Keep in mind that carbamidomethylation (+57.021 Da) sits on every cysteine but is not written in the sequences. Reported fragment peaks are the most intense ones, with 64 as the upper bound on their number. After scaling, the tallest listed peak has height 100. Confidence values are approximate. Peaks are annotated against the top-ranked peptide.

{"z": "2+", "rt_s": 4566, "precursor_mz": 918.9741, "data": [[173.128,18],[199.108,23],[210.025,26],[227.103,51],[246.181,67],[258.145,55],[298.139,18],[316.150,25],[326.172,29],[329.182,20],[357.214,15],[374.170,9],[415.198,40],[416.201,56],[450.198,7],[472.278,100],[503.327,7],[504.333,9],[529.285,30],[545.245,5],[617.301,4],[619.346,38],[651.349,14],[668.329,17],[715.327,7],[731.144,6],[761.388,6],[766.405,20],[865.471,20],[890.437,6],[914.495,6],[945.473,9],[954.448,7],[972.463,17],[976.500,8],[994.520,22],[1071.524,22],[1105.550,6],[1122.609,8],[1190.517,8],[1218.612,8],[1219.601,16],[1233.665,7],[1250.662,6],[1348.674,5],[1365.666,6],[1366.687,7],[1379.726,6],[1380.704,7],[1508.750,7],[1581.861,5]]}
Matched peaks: y2 (246.181) | y4 (472.278) | y5 (619.346) | y6 (766.405) | y7 (865.471) | y8 (994.520) | y9 (1122.609) | y10 (1250.662) | y11 (1379.726) | y12 (1508.750) | b3 (258.145) | b4 (329.182) | b7 (715.327) | b9 (972.463) | b10 (1071.524) | b11 (1218.612) | b12 (1365.666) | y3-18 (357.214) | y8-18 (976.500) | y10-17 (1233.665) | b9-18 (954.448) | internal PE-28 (199.108) | internal PE (227.103) | internal PEV (326.172) | internal FPE (374.170)
Likeliest peptide: SGLAEEQKEVFFPEVK - 0.99
Precursor error: +1.7 ppm | Explained intensity: 61% | Protein match: Fibrinogen alpha chain isoform X1 (fga, A0A1S3SBW9) | Position in protein: 237-252 | Residues whose order the peaks leave open: S1-L3, P13-E14, V15-K16

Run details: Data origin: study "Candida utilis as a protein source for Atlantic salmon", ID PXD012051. Organism: Salmo salar. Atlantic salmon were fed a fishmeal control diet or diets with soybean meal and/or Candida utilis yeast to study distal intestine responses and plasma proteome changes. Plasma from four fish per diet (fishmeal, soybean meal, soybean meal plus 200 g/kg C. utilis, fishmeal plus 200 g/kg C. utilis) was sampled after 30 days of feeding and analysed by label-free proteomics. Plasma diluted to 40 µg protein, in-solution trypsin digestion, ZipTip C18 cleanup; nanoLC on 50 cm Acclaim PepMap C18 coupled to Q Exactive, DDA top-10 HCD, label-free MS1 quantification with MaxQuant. Sample details: material: blood plasma. Digestion enzyme: trypsin. Tandem mass spectra were obtained on Q Exactive.